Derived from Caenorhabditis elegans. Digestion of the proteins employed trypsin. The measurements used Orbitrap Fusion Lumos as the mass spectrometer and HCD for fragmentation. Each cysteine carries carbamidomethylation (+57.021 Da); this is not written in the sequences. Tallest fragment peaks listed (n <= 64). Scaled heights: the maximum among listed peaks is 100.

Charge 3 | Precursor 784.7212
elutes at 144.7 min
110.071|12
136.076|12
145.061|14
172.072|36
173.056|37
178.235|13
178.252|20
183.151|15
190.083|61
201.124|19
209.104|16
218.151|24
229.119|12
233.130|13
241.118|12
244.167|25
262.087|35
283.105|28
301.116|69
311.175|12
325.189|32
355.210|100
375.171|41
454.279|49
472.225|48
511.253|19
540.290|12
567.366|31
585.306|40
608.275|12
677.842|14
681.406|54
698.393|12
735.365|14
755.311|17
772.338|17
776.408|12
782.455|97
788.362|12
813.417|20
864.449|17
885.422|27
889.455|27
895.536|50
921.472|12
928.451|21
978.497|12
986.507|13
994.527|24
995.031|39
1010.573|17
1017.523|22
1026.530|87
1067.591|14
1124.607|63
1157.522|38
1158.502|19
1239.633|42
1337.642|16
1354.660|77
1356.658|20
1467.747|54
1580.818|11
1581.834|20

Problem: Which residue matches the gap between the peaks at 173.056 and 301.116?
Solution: It works out to 128.060, which fits glutamine (Q) (residue mass 128.059).

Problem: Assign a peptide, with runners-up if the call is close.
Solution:
#1 DGQPLNM[+15.9949]ILDDGGDLTNLVHAK: very high, 99%

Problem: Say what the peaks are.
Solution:
110.071,immonium H
145.061,a2
173.056,b2
201.124,y2-NH3
209.104,HA internal
218.151,y2
229.119,LD internal
262.087,NM[+15.9949] internal
283.105,b3-H2O
301.116,b3
325.189,PLN internal
355.210,y3
375.171,LNM[+15.9949] internal
454.279,y4
472.225,PLNM[+15.9949] internal
511.253,b5
567.366,y5
585.306,PLNM[+15.9949]I internal
608.275,b6-NH3
677.842,y13^2+
681.406,y6
698.393,PLNM[+15.9949]IL internal
755.311,b7-NH3
772.338,b7
782.455,y7
864.449,y16^2+
885.422,b8
895.536,y8
921.472,y17^2+
994.527,y19-CH4SO^2+
995.031,y19-CH4SO^2+ M+1
1010.573,y9
1017.523,y19-H2O^2+
1026.530,y19^2+
1067.591,y10
1124.607,y11
1239.633,y12
1337.642,y13-NH3
1354.660,y13
1467.747,y14
1580.818,y15
1581.834,y15 M+1

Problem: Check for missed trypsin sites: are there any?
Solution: Missed cleavages: none.